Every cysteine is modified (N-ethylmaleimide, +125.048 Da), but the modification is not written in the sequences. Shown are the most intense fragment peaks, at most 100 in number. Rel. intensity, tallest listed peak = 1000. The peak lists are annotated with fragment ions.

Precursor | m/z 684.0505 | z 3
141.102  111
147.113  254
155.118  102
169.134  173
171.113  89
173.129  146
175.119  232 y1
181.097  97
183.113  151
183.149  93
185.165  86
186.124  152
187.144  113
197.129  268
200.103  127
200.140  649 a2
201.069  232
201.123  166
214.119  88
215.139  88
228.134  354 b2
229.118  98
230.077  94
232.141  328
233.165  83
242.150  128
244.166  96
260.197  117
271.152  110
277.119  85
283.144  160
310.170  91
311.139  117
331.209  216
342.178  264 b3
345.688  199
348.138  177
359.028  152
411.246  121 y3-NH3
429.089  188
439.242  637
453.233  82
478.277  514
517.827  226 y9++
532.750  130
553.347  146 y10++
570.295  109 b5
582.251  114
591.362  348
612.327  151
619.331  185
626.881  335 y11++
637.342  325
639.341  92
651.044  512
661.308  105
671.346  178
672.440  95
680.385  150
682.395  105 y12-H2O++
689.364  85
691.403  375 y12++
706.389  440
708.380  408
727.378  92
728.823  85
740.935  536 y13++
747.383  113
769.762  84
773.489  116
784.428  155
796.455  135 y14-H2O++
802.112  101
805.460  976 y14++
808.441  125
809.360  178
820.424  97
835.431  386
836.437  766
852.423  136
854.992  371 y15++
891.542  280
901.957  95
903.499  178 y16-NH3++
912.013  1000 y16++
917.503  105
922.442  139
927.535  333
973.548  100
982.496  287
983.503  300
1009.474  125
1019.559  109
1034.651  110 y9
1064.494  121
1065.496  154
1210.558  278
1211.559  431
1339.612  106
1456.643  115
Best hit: NINVEVEFAPVITVPRPR
Estimated probability: 0.99
Calculated mass: 2049.1371 Da; Precursor mass error: -3.6 ppm; Intensity explained: 29%; Taxon: Drosophila melanogaster; Neutral mass: 2049.130 Da; Residues the ladder does not order: N1-I2, P10-P17
Likely co-fragmented peptide: RNPAPTAQCFEDIFVGR (3+, m/z 682.67): 232.141 = y2 | 271.152 = b2 | 331.209 = y3 | 439.242 = b4 | 478.277 = y4 | 591.362 = y5 | 637.342 = b6 | 706.389 = y6 | 708.380 = b7 | 835.431 = y7 | 836.437 = b8 | 982.496 = y8 | 1064.494 = b9 | 1210.558 = y9 | 1211.559 = b10

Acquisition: The sample under study is from Drosophila melanogaster. Conditions of this sample: strain: S2R+; material: cells; genotype: control knockdown (lacZ dsRNA). The protease here was trypsin. The instrument in this experiment was Q Exactive Plus; ions were fragmented by HCD.